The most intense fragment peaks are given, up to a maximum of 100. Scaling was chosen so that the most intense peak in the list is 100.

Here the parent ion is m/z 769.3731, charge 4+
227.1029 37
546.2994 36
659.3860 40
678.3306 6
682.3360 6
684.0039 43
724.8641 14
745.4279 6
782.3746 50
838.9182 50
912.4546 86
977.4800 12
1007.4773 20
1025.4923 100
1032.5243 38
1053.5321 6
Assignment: NIAM(+15.99)HVAASNPEFLDSSEISAEAIEREK
Confidence: high
Runners-up: none close
Modified residues: oxidation on M4
Elemental formula: C130H208N36O48S
Mass error: -1.0 ppm
Matched intensity: 82%
Cleavages seen: 8 of 27
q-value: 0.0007
Stretches of unproven order: N1-V6, A7-N10, P11-E12, S16-I19, S20-E22, A23-K28
What each peak is: 227.1029 is int. PE, 682.3360 is b6, 684.0039 is y18+++, 724.8641 is y13++, 745.4279 is y6, 782.3746 is y14++, 838.9182 is y15++, 912.4546 is y16++, 1007.4773 is b10-H2O, 1025.4923 is b10, 1032.5243 is y9

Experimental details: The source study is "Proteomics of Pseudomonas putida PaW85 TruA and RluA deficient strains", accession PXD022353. Biological source: Pseudomonas putida KT2440. The sample: strain: PaW85 (KT2440 isogenic); material: whole cells; genotype: rluA deletion; medium: M9 glucose + casamino acids; time: mid-log phase. For digestion, trypsin was used. Acquisition was done on LTQ Orbitrap XL.